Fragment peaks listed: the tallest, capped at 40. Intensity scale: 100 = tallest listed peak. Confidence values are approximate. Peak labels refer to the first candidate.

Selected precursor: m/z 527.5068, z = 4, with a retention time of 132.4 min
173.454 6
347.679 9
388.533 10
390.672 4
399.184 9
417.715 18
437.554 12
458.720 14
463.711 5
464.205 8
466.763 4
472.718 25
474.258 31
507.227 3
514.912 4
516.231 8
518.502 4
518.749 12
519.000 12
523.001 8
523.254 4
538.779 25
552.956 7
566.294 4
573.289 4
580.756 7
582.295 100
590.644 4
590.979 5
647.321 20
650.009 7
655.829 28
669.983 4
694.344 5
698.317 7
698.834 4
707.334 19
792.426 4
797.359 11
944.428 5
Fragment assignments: 417.715 [y8 2+], 474.258 [y9 2+], 538.779 [y10 2+], 582.295 [y11 2+], 388.533 [y11 3+], 655.829 [y12 2+], 437.554 [y12 3+], 707.334 [y13 2+], 669.983 [y18 3+], 566.294 [b5], 694.344 [b6], 347.679 [b6 2+], 797.359 [b7], 399.184 [b7 2+], 944.428 [b8], 472.718 [b8 2+], 516.231 [b9 2+], 580.756 [b10 2+], 573.289 [y11-H2O 2+], 647.321 [y12-NH3 2+], 390.672 [b7-NH3 2+], 463.711 [b8-H2O 2+], 464.205 [b8-NH3 2+], 507.227 [b9-H2O 2+], 523.001 [precursor-H2O 4+], 523.254 [precursor-NH3 4+]
First choice: VSHLEQCFSELSNMAAGRK (90%)
Chemical formula: C88H143N27O29S2
Calculated mass: 2105.9986 Da
Precursor error: -0.3 ppm
Intensity explained: 81%
Species: Mus musculus

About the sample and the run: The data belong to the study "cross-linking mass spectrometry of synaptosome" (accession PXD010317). Organism(s): Mus musculus. Cleaved with trypsin. The measurements used LTQ Orbitrap Elite as the mass spectrometer and CID for fragmentation.